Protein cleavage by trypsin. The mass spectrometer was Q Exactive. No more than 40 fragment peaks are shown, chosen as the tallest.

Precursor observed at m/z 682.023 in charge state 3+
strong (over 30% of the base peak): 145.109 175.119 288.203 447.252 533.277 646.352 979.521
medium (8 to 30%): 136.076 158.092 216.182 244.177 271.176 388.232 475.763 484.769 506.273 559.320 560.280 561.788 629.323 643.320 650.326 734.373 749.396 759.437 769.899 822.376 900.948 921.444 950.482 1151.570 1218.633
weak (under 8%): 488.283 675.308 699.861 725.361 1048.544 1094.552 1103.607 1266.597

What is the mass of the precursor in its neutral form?
In daltons, 2043.047, from (m/z − 1.00728) × 3.

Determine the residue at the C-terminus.
Arginine (R).

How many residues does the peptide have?
16 amino acid residues.

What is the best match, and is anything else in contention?
#1 [iTRAQ4plex]-VFDK[iTRAQ4plex]DGN[Deamidated]GYISAAELR	confident, 99%

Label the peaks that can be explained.
y9 979.521, b7(2+) 533.277, y2 288.203, y6 646.352, y1 175.119, b5(2+) 447.252, cleaved tag 145.109, b3 506.273, y13(2+) 769.899, b9(2+) 643.320, b8(2+) 561.788, y11 1151.570, y6-17 629.323, internal-DK[iTRAQ4plex]DG 560.280, y15(2+) 900.948, y7 759.437, b1 244.177, a1 216.182, imm Y 136.076, y2-17 271.176, internal-FDK[iTRAQ4plex]D 650.326, y5 559.320, b11-18(2+) 734.373, y1-17 158.092, internal-DK[iTRAQ4plex] 388.232, b6(2+) 475.763, y10 1094.552, y4 488.283, b10(2+) 699.861, y12 1266.597

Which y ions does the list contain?
y1, y2, y4, y5, y6, y7, y9, y10, y11, y12, y13 and y15.

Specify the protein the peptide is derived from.
Calmodulin-1 (Calm1, P0DP26), residues 92 to 107; the same sequence is also encoded elsewhere (other genes: 1).